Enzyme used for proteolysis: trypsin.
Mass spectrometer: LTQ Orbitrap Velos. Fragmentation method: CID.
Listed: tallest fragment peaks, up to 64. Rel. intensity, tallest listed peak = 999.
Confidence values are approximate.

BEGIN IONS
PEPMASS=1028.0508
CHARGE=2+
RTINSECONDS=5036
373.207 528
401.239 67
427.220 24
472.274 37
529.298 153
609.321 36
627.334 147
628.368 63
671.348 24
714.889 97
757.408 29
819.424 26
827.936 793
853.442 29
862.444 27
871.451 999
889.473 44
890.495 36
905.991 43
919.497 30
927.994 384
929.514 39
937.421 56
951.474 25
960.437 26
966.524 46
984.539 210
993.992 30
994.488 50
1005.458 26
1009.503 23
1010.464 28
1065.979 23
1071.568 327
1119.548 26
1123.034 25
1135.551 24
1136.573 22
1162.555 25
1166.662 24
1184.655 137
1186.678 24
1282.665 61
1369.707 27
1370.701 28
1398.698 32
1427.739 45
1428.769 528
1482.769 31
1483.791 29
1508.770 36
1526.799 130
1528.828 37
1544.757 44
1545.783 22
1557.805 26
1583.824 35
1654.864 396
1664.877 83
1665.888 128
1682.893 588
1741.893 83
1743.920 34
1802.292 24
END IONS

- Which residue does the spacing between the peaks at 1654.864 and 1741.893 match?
  Here the gap is 87.029, a match for serine (S) with its residue mass of 87.032.

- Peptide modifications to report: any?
  Negative.

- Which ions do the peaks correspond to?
  373.207 y3, 401.239 b4, 427.220 int(ISPE), 472.274 y4, 529.298 y5, 609.321 b6-H2O, 627.334 b6, 628.368 y6, 714.889 y13 2+, 757.408 y7, 819.424 y15-NH3 2+, 827.936 y15 2+, 853.442 b8-H2O, 862.444 y16-H2O 2+, 871.451 b8, 927.994 y17 2+, 966.524 b9-H2O, 984.539 b9, 1071.568 b10, 1184.655 b11, 1427.739 b13, 1428.769 y13, 1526.799 b14, 1557.805 y14, 1583.824 b15, 1654.864 y15, 1664.877 b16-H2O, 1665.888 b16-H2O isotope, 1682.893 b16, 1741.893 y16

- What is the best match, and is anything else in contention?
  TVISPEPFLSINEVGVPEK, 99%

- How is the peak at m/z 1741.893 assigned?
  The ion observed at m/z 1741.893 is y16. It represents the last 16 residues (SPEPFLSINEVGVPEK), charge 1+.

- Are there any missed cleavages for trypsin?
  No, none.

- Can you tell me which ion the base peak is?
  At m/z 871.451: b8, corresponding to the first 8 residues (TVISPEPF), charge 1+.

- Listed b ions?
  b4, b6, b8, b9, b10, b11, b13, b14, b15 and b16.